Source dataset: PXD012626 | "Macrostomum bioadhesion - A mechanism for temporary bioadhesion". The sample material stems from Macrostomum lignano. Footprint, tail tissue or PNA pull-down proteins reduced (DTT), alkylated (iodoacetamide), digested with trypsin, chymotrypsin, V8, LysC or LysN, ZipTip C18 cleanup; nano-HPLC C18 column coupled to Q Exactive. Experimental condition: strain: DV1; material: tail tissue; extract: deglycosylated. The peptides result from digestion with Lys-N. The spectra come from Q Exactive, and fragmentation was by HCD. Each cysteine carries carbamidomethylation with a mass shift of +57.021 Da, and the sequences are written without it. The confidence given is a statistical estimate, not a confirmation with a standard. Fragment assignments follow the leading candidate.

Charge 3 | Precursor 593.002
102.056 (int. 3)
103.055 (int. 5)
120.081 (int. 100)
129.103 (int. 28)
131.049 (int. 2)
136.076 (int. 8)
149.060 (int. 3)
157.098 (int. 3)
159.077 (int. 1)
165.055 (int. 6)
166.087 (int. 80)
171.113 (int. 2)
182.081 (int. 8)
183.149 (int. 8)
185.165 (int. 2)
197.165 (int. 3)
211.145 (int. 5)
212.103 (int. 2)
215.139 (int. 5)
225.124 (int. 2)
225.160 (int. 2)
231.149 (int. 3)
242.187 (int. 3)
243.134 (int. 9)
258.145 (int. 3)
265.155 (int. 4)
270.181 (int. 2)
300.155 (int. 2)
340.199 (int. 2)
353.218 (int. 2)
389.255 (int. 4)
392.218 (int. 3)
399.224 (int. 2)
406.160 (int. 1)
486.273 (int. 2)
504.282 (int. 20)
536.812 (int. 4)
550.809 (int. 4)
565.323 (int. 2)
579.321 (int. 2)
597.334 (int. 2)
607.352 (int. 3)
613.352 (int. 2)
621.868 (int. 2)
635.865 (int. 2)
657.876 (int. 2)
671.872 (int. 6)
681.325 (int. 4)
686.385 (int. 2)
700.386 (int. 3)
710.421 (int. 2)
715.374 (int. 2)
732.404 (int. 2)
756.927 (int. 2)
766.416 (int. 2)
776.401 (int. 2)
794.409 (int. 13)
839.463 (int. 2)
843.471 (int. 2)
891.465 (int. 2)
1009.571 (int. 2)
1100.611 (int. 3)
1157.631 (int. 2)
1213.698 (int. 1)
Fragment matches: 166.09 = y1 +F, 265.16 = y2 +V, 242.19 = b2 +KL, 389.26 = b3 +F, 504.28 = b4 +D, 715.37 = b6 +PN, 843.47 = b7 +K, 1100.61 = b10 +TGV, 550.81 = b10^2+, 1213.70 = b11 +I, 607.35 = b11^2+, 671.87 = b12^2+ +E, 756.93 = b14^2+ +LG, 225.16 = b2-NH3, 486.27 = b4-H2O, 129.10 = int(GV-CO), 157.10 = int(GV), 159.08 = int(TG), 171.11 = int(LG), 212.10 = int(PN), 215.14 = int(IE-CO), 225.12 = int(IE-H2O), 243.13 = int(IE), 258.15 = int(TGV), 270.18 = int(GVI), 300.16 = int(ELG), 340.20 = int(PNK), 399.22 = int(GVIE), 597.33 = int(PNKTGV), 102.06 = imm(E), 120.08 = imm(F)
Best candidate: KLFDPNKTGVIELGVF
Conf.: 99%
Formula: C84H133N19O23
Monoisotopic mass: 1775.9822 Da
Bond coverage: 10 of 15
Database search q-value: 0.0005
Protein match: EF-hand domain-containing protein (A0A1I8GCD0)
Position in protein: 43-58
Peptide ends: one end was not made by the enzyme
Order taken from the database: K1-L2, P5-N6, T8-V10, L13-G14